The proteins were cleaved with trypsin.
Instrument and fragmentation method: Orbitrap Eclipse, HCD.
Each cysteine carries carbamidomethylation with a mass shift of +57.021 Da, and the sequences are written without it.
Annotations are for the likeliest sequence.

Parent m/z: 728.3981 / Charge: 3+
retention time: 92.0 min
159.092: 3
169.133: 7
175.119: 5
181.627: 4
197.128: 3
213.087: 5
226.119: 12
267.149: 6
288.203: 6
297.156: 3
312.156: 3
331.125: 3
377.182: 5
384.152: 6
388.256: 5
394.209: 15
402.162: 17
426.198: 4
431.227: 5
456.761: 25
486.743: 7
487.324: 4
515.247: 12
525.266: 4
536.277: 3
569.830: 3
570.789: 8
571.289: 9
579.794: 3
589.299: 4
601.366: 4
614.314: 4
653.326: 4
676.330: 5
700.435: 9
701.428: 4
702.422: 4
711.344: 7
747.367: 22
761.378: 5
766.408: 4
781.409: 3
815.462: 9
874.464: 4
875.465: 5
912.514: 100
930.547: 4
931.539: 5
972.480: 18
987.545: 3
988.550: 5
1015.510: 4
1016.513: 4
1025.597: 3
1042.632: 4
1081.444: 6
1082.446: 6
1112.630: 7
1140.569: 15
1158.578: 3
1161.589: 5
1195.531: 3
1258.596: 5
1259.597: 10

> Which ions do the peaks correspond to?
y_3 +QLK 388.26
y_4 +V 487.32
y_5 +N 601.37
y_6 +V 700.44
y_7 +D 815.46
y_8 +P 912.51
y_8 2+ 456.76
y_9 +I 1025.60
y_10 +S 1112.63
b_6 589.30
b_7 +S 676.33
b_8 +A 747.37
b_10 +PQ 972.48
b_12 +VS 1158.58
b_6-H2O 571.29
b_12-H2O 1140.57
PD internal 213.09
PQ internal 226.12
APQ internal 297.16
PDV internal 312.16
PDVN internal 426.20
PDVNV internal 525.27
PDVNVQ internal 653.33

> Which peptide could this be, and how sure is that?
APSFSVSAPQVSIPDVNVQLK (confidence 99%)

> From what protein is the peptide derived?
Neuroblast differentiation-associated protein AHNAK isoform X20 (Ahnak, A0A9J7GVT0), residues 4864 to 4884 (other genes whose proteins hold it: 1).

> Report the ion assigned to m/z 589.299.
Peak m/z 589.299 -> b_6: the first 6 residues (APSFSV), charge 1+.

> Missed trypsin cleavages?
None.